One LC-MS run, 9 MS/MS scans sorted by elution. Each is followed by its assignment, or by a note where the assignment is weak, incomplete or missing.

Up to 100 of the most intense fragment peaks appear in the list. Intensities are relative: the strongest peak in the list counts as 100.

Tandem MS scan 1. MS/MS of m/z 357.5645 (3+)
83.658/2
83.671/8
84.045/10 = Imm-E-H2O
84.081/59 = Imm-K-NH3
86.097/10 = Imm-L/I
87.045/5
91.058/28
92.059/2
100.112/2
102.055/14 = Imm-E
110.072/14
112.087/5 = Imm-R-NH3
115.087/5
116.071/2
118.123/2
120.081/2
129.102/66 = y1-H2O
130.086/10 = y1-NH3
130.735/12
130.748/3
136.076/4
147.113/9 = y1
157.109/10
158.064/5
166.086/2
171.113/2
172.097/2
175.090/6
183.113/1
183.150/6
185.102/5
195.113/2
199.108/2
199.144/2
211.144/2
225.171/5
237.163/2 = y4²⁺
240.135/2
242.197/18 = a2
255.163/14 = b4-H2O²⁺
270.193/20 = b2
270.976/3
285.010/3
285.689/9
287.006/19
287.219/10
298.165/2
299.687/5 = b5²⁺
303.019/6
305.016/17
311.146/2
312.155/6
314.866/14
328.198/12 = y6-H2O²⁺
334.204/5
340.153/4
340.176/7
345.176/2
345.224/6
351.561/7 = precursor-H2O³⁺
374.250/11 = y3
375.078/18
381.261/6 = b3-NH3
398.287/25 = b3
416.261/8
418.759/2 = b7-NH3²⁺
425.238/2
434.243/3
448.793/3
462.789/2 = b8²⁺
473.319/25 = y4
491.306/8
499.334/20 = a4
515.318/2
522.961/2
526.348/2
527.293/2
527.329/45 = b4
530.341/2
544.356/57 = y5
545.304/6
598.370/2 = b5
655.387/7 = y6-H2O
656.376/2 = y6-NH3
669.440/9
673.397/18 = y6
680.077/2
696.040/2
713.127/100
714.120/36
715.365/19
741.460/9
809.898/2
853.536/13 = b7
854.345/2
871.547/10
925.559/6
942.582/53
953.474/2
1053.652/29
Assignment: RIKEAVRAK
ID confidence: 99%

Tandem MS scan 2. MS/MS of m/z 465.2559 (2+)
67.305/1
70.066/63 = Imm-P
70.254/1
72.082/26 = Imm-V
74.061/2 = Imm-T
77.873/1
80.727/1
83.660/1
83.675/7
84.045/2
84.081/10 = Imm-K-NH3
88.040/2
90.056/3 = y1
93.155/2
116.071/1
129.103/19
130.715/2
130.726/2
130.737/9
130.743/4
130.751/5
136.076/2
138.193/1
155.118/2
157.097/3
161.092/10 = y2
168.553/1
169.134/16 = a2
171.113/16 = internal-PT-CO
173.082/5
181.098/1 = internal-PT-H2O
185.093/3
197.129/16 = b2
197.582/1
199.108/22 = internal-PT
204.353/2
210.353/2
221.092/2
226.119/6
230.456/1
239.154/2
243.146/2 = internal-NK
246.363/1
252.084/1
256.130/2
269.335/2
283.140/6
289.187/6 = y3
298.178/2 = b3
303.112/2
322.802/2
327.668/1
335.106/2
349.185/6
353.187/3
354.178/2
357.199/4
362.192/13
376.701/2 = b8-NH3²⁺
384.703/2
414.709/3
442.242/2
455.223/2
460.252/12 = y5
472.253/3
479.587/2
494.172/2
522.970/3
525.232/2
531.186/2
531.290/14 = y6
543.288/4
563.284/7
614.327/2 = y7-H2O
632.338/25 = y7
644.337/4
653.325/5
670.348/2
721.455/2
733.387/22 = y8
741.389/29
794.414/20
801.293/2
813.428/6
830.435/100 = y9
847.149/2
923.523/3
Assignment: VPTTAGNKAA
ID confidence: 99%

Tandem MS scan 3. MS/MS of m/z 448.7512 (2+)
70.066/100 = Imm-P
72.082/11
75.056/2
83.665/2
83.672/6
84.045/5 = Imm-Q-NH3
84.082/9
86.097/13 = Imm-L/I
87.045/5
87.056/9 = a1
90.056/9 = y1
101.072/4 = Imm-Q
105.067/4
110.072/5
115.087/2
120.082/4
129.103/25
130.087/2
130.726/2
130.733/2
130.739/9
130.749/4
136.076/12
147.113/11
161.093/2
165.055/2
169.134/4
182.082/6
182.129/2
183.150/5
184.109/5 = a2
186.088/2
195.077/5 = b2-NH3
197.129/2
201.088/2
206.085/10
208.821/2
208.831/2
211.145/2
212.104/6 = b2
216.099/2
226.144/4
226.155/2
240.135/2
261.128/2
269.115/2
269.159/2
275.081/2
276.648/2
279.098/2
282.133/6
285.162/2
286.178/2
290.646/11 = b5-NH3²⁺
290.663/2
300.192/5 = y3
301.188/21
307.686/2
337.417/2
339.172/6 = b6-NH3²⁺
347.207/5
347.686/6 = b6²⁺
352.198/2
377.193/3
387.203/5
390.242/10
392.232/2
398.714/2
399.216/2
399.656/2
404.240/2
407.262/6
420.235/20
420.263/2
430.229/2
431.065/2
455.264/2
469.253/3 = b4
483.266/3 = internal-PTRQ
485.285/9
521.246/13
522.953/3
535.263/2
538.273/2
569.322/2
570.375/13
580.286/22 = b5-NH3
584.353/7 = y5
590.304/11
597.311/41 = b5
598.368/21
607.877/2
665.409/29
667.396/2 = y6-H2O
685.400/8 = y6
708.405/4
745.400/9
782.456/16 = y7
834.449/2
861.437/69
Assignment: NPTRQPLA
ID confidence: 99%

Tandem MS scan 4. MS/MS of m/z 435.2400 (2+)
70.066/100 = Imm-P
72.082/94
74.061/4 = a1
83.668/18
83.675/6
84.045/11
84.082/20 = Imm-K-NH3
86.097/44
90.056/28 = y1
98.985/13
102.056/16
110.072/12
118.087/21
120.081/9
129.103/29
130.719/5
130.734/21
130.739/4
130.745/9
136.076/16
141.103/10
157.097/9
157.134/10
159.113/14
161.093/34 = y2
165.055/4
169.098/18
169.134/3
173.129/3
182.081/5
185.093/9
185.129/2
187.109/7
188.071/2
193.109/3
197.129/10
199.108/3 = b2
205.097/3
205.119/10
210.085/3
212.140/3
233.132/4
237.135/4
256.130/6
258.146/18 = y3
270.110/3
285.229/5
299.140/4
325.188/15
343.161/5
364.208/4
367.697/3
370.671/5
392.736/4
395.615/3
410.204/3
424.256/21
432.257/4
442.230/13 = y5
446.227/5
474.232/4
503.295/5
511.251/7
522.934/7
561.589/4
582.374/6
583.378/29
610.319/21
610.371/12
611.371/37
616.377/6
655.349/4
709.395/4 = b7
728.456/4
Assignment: TPTKSPPAA
ID confidence: 50%

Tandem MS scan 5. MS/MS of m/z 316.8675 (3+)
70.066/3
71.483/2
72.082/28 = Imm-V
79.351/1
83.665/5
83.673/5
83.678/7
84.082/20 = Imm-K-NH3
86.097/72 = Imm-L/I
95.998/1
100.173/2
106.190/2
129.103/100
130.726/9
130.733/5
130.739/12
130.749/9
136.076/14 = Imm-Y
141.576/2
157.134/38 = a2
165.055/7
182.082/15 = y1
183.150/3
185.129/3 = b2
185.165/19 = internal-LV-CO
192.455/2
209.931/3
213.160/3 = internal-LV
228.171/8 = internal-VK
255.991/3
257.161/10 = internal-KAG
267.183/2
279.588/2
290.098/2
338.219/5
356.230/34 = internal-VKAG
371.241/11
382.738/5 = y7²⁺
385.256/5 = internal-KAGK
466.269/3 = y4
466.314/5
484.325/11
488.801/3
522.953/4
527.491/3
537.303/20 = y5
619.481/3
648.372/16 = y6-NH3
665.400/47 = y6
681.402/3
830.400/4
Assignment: ALVKAGKVY
ID confidence: 99%

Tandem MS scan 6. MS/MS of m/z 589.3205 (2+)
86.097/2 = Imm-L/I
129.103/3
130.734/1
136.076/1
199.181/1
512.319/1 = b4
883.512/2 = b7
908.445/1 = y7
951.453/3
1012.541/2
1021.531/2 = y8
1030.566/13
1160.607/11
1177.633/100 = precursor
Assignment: RLIEQSREF
ID confidence: 90%

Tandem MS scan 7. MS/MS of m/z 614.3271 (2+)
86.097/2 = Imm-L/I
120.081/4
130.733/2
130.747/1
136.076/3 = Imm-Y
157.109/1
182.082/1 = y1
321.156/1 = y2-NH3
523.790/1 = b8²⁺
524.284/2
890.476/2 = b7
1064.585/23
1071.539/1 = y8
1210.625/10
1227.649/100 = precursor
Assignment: RSLQYLERY
ID confidence: 55%
Could also be: RQLYLSERY, probability 30%
More than one sequence is compatible with the scan.

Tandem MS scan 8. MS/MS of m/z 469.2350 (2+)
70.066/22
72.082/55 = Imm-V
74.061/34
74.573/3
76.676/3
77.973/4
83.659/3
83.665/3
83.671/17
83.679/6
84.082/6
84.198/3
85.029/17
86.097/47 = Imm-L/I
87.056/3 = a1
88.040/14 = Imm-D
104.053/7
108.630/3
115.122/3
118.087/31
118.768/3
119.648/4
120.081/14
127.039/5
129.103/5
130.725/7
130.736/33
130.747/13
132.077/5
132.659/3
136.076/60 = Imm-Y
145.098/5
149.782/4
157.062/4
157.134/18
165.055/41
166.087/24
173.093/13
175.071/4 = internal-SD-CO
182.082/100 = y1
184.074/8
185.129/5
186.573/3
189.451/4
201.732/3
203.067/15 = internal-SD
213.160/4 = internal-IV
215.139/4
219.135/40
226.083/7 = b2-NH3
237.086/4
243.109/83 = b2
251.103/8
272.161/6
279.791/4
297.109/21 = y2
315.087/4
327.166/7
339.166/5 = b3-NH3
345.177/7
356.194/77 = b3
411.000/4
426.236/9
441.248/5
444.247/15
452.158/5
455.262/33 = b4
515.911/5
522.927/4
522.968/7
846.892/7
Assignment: NQIVVSDY
ID confidence: 99%

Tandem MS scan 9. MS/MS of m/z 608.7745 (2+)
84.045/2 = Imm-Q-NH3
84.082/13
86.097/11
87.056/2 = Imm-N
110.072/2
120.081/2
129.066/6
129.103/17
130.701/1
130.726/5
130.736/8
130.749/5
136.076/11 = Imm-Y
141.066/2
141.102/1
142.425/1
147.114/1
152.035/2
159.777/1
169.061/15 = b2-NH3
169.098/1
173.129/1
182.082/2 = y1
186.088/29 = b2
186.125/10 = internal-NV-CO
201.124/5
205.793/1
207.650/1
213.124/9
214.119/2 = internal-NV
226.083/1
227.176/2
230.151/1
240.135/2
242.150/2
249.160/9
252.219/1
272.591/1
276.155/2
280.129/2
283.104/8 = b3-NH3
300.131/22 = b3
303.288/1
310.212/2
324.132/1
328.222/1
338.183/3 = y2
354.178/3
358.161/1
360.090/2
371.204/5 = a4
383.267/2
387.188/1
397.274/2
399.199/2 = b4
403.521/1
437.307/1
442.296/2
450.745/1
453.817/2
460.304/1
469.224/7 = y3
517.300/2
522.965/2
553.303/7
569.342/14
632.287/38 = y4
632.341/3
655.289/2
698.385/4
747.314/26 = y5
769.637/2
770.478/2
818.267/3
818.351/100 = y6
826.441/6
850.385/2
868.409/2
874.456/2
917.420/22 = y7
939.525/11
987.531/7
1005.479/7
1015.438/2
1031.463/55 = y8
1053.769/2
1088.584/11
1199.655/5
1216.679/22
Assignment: GQNVADYMRY
ID confidence: 99%

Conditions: Origin (species): Homo sapiens. The sample: material: ovarian tumor tissue; clinical group: high-grade serous ovarian carcinoma; extract: MHC class I immunoprecipitated peptides (W6/32). The peptides were measured without protease digestion. What were the spectra measured on? Q Exactive HF.